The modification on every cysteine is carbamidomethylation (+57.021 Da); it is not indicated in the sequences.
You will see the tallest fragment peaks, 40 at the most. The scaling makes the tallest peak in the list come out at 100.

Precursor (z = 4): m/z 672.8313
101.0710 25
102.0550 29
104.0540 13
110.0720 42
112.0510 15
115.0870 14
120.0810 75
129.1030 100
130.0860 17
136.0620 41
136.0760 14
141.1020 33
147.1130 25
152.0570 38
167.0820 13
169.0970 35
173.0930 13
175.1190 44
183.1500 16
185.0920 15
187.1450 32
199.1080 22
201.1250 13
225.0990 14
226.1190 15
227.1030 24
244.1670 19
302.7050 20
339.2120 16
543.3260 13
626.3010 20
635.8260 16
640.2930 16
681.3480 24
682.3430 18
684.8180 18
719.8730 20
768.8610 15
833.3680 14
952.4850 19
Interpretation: LRS[Phospho]PS[Phospho]PFRPAVPAISPAQDGISHK 60%
Matched peaks:
101.0710 25 imm(Q)
102.0550 29 ?
104.0540 13 ?
110.0720 42 imm(H)
112.0510 15 ?
115.0870 14 ?
120.0810 75 imm(F)
129.1030 100 y1-H2O
130.0860 17 y1-NH3
136.0620 41 ?
136.0760 14 ?
141.1020 33 ?
147.1130 25 y1
152.0570 38 ?
167.0820 13 ?
169.0970 35 ?
173.0930 13 ?
175.1190 44 ?
183.1500 16 ?
185.0920 15 ?
187.1450 32 ?
199.1080 22 ?
201.1250 13 ?
225.0990 14 ?
226.1190 15 ?
227.1030 24 ?
244.1670 19 ?
302.7050 20 ?
339.2120 16 b3-H3PO4
543.3260 13 ?
626.3010 20 ?
635.8260 16 b11-H3PO4^2+
640.2930 16 ?
681.3480 24 ?
682.3430 18 ?
684.8180 18 b11^2+
719.8730 20 b13-H3PO4^2+
768.8610 15 b13^2+
833.3680 14 ?
952.4850 19 y9

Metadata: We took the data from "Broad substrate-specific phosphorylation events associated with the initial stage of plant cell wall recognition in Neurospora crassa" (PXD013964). In terms of species, the sample is from Neurospora crassa. The sample: strain: FGSC 2489; genotype: wild type; medium: Vogel's salts, pre-grown on 2% sucrose; treatment: D-glucose; dose: 2 mM; time: 2 minute; extract: IMAC phosphopeptide enrichment. Protein cleavage by trypsin. Instrument | Q Exactive.